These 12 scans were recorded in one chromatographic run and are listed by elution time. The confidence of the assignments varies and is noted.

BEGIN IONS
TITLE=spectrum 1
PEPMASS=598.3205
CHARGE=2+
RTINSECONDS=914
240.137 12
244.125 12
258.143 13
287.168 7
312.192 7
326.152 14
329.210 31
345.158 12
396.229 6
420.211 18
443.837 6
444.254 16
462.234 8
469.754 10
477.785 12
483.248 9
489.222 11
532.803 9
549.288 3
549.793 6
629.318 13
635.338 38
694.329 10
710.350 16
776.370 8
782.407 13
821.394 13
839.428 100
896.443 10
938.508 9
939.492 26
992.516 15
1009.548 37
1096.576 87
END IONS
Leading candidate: VSAVGFSSK[Carbamidomethyl]EK - 0.55; alternatively VSAVGFSSKEK[Carbamidomethyl] - 0.10; alternatively VSAVGFSSKE[Carbamidomethyl]K - 0.05; alternatively none of these - 0.30
Localization is not certain.
Fragment annotation, assuming the first: 240.137: b3-H2O | 258.143: b3 | 396.229: b5-H2O | 420.211: y7++ | 444.254: y3-NH3 | 469.754: y8++ | 635.338: y5 | 782.407: y6 | 839.428: y7 | 938.508: y8 | 992.516: y9-NH3 | 1009.548: y9 | 1096.576: y10

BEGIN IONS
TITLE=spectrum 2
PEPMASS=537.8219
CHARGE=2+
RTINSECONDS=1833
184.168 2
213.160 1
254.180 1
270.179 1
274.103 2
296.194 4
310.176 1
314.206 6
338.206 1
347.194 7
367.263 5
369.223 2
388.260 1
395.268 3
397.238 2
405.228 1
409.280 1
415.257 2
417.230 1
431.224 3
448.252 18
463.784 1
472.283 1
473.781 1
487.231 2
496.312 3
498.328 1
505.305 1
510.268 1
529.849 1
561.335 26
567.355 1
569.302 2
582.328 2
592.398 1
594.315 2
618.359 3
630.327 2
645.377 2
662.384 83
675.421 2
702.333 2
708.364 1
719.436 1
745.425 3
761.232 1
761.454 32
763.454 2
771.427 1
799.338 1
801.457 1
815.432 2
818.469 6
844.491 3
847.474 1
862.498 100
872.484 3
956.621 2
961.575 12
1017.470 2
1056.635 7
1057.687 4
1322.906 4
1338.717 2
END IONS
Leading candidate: LVTVIETTAK - 0.65; alternatively none of these - 0.35
Fragment annotation: 213.160: b2 | 296.194: b3-H2O | 314.206: b3 | 395.268: b4-H2O | 472.283: y9-H2O++ | 662.384: y6 | 761.454: y7 | 844.491: y8-H2O | 862.498: y8 | 961.575: y9

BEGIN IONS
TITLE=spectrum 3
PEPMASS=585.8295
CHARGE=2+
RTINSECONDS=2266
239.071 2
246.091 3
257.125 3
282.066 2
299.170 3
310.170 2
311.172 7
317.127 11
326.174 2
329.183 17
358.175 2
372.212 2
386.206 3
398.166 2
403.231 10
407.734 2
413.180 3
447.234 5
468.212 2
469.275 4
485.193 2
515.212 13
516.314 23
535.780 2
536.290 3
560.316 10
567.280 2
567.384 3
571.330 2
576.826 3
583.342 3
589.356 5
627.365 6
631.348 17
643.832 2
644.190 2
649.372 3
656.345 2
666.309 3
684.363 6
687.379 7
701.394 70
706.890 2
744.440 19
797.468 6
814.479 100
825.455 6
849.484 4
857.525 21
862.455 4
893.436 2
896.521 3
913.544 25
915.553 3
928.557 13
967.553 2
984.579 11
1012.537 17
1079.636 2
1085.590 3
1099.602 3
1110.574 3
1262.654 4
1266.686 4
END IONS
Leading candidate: ADAIIFKKDK with a sodium ion in place of a proton (+21.982 Da) (unlocalised) - 0.40; alternatively none of these - 0.60
Fragment annotation: 576.826: precursor-H2O++ | 631.348: b6 | 687.379: y5 | 896.521: y7-NH3 | 913.544: y7 | 967.553: y8-NH3 | 984.579: y8 | 1099.602: y9

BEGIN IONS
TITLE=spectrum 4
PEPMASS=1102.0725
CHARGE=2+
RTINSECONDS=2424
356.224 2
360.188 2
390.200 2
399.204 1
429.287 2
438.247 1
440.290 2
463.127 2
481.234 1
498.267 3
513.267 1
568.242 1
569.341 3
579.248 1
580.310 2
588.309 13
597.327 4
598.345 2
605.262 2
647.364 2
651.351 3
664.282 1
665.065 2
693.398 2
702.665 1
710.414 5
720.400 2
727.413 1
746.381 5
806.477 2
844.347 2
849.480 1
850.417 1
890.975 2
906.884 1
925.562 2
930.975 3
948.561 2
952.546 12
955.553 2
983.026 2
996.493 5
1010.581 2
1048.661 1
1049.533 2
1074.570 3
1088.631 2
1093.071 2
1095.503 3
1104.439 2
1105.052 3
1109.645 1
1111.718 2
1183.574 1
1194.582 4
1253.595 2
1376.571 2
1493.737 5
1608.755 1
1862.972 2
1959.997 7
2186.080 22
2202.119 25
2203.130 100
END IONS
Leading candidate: LVNGGGVILEGVYADGTPNTTR - 0.90
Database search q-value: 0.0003
Fragment annotation: 360.188: y3-NH3 | 481.234: b6-NH3 | 498.267: b6 | 569.341: a7 | 580.310: b7-NH3 | 588.309: y5 | 597.327: b7 | 693.398: b8-NH3 | 710.414: b8 | 746.381: y7 | 806.477: b9-NH3 | 952.546: b10 | 1093.071: precursor-H2O++ | 1095.503: y10 | 1194.582: y11 | 1493.737: y14 | 2203.130: precursor

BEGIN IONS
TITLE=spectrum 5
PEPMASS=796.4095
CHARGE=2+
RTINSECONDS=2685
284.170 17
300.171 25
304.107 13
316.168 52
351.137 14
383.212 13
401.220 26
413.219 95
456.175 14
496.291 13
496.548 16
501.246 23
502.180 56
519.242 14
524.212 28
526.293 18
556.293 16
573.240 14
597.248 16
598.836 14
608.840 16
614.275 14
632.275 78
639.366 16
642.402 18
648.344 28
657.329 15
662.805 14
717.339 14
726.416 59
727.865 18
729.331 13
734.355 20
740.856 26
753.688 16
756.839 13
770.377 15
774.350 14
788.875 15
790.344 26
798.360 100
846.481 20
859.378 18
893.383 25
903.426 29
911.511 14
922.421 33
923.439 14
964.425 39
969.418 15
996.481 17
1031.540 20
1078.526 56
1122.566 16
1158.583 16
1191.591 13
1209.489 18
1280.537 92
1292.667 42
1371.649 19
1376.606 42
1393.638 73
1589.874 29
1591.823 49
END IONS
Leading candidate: IWTLGVTSLNDGGMK - 0.80; alternatively none of these - 0.20
Fragment annotation: 300.171: b2 | 383.212: b3-H2O | 401.220: b3 | 496.291: b4-H2O | 734.355: y7 | 922.421: y9 | 1078.526: y11 | 1191.591: y12 | 1292.667: y13 | 1591.823: precursor

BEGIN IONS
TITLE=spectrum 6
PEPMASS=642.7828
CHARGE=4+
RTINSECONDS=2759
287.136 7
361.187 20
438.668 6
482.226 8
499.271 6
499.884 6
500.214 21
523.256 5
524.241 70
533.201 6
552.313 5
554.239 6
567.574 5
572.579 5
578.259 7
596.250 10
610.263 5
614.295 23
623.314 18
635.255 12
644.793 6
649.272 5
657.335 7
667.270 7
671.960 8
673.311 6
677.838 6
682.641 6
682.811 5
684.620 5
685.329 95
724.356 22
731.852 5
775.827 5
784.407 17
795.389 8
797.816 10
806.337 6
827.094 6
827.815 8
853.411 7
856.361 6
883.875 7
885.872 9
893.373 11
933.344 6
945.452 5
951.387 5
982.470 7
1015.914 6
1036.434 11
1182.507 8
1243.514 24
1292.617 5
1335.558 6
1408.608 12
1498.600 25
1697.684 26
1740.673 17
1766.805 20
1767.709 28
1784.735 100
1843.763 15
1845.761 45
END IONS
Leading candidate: HVVYDAVSSSDALDAFETVYGER and a calcium ion in place of two protons (+37.947 Da), position not fixed by the fragments - 0.90
Fragment annotation: 287.136: y2-NH3 | 361.187: y3 | 499.271: b4 | 523.256: b10++ | 524.241: y4 | 614.295: b5 | 623.314: y5 | 635.255: b12++ | 657.335: a6 | 685.329: b6 | 724.356: y6 | 775.827: b15-H2O++ | 784.407: b7 | 853.411: y7 | 883.875: y16-H2O++ | 982.470: y8-H2O | 1697.684: y15 | 1767.709: y16-NH3 | 1784.735: y16

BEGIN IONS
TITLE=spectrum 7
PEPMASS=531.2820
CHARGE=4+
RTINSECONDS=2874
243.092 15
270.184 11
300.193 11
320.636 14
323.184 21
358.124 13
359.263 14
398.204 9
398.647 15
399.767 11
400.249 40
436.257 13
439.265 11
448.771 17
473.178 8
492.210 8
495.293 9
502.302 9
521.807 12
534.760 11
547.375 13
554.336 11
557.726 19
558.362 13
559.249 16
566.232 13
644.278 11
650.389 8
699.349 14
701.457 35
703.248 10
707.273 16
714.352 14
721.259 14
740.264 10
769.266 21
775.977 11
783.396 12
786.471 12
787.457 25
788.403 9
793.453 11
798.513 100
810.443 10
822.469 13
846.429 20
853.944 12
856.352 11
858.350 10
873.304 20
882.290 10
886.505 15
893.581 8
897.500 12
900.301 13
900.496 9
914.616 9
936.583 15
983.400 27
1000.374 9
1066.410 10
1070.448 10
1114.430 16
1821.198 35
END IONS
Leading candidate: AVSGTVSDNAGMPLPGVSVLVK plus an aluminium ion in place of three protons (+23.958 Da), site not determined - 0.40; alternatively none of these - 0.60
Fragment annotation: 300.193: SVL internal | 359.263: y3 | 398.204: b5-H2O | 701.457: y7 | 798.513: y8 | 853.944: y17++ | 893.581: y9-H2O | 983.400: b11 | 1114.430: b12

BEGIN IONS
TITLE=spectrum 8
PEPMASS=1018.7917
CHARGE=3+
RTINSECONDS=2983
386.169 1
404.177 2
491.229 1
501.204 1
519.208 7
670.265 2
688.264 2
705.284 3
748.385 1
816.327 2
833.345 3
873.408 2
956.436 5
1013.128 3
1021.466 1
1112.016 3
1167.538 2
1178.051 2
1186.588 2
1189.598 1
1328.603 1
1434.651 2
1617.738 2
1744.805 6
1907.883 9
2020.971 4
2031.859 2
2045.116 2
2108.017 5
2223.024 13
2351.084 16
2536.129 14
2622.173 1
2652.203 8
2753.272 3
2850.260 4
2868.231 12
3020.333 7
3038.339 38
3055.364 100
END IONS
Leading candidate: STNTDW[Oxidation]Q[Ammonia-loss]DSLYGAGEMISHDVSVAGGTEK - 0.40; alternatively none of these - 0.60
Fragment annotation: 386.169: b4-H2O | 404.177: b4 | 519.208: b5 | 748.385: y8 | 1112.016: y22++ | 1167.538: y23++ | 1186.588: y12 | 1744.805: y18 | 1907.883: y19 | 2020.971: y20 | 2108.017: y21 | 2223.024: y22 | 2536.129: y24

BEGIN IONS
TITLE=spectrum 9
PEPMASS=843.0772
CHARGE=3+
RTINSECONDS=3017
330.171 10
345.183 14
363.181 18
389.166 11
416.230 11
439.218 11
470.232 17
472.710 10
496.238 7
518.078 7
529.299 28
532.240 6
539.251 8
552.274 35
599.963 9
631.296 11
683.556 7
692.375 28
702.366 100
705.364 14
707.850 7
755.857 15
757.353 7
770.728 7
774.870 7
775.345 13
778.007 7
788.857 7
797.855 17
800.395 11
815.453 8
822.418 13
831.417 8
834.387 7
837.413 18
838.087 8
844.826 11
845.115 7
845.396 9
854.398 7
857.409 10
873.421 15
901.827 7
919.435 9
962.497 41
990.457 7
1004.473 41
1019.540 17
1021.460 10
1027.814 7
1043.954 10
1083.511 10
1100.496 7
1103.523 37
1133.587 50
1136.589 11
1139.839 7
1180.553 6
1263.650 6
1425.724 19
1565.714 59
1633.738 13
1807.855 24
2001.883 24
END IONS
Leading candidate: LPN[Deamidated]GSGTFTQVYQNGFLPEIESK - 0.75; alternatively none of these - 0.25
Fragment annotation: 345.183: y3-H2O | 363.181: y3 | 470.232: b5 | 702.366: y6 | 757.353: b8-H2O | 815.453: y7 | 837.413: precursor-NH3+++ | 1004.473: b10 | 1019.540: y9 | 1103.523: b11 | 1133.587: y10 | 1565.714: b15 | 1807.855: b17-H2O

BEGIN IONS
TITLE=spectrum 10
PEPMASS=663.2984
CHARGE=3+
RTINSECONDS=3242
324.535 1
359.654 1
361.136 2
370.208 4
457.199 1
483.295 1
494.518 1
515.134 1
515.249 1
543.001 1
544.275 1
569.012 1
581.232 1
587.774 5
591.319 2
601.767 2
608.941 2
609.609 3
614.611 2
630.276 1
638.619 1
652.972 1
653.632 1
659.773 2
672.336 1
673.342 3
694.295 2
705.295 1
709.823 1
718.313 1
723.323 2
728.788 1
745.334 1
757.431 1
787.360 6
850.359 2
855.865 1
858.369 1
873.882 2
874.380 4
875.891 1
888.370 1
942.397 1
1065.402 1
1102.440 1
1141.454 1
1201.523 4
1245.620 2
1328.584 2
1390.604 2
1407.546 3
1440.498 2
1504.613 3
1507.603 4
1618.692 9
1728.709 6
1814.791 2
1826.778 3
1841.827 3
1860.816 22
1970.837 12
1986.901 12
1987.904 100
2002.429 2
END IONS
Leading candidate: unknown

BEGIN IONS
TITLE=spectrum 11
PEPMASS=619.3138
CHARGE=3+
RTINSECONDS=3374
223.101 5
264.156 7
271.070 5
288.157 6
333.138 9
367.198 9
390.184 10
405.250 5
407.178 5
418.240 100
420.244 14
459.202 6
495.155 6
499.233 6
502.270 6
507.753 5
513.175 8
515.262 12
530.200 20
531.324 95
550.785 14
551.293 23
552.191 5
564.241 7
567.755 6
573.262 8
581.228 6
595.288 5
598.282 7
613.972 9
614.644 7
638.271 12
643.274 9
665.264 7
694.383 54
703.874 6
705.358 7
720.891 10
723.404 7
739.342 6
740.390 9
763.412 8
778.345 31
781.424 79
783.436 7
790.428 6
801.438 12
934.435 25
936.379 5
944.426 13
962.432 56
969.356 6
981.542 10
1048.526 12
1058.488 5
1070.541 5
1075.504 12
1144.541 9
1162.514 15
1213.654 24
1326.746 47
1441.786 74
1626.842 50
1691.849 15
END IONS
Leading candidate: none found

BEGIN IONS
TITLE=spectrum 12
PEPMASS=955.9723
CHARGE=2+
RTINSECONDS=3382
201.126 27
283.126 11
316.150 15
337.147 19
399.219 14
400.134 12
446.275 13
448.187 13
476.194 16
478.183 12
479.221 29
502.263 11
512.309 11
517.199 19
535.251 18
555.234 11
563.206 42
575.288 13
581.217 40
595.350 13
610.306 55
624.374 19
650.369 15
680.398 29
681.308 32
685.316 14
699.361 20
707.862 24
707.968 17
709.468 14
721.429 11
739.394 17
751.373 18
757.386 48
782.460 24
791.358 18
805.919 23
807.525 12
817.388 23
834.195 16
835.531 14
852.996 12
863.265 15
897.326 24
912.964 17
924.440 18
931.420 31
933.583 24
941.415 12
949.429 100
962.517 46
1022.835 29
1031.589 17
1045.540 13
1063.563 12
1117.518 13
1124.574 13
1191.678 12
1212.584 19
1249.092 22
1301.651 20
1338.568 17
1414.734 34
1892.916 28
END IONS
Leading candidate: GGYSESPLGTPALALVDTY - 0.90
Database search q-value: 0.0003
Fragment annotation: 283.126: y2 | 316.150: VDT internal | 479.221: y4-H2O | 563.206: b6-H2O | 581.217: b6 | 610.306: y5 | 791.358: b8 | 931.420: b10-H2O | 949.429: b10 | 962.517: y9 | 1045.540: y10-H2O | 1063.563: y10 | 1117.518: b12 | 1212.584: b13-H2O | 1301.651: b14 | 1414.734: b15

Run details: Material from Flavobacterium johnsoniae was analysed. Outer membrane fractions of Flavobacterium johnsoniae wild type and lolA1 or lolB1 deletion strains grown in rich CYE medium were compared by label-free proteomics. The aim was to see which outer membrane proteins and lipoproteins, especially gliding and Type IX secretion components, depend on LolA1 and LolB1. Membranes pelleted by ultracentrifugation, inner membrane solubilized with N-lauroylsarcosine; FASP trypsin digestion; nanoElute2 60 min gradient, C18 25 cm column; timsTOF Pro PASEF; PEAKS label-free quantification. Proteins were cut into peptides with trypsin. Data were collected on timsTOF Pro.